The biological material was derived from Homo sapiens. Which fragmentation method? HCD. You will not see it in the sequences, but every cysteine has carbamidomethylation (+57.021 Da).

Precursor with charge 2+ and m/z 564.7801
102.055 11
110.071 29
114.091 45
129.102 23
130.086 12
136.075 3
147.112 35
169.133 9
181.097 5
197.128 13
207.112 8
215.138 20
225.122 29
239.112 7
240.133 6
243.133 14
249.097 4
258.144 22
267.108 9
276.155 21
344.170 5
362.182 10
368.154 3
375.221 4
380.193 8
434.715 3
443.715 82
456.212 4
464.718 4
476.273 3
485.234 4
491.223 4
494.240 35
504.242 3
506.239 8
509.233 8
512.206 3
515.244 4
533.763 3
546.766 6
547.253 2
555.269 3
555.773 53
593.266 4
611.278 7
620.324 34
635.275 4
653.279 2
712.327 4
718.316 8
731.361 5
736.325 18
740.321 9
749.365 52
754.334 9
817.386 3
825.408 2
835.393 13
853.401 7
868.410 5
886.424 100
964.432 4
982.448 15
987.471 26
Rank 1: (+42.01)-VTHEGSTVEK (0.99)
Mods: acetylation on the N-terminus | Elemental formula: C47H77N13O19 | Share of listed intensity explained: 86% | Backbone bonds with an ion: 8 of 9 | Precursor neutral mass: 1127.546 Da | Residues whose order the peaks leave open: G5-S6
Peak assignments:
y1	147.112
y2	276.155
y3	375.221
y4	476.273
y6	620.324
y7	749.365
y8	886.424
y8(2+)	443.715
y9	987.471
y9(2+)	494.240
b2	243.133
b3	380.193
b4	509.233
b7	754.334
b8	853.401
b9	982.448
y1-H2O	129.102
y1-NH3	130.086
y2-H2O	258.144
y7-H2O	731.361
y8-H2O	868.410
y9-H2O(2+)	485.234
b2-H2O	225.122
b3-H2O	362.182
b4-H2O	491.223
b6-H2O	635.275
b7-H2O	736.325
b8-H2O	835.393
b9-H2O	964.432
a1	114.091
a2	215.138
a8	825.408
parent-H2O(2+)	555.773
internal-TH	239.112
internal-HE-H2O	249.097
internal-HE	267.108
internal-THE	368.154
imm E	102.055
imm H	110.071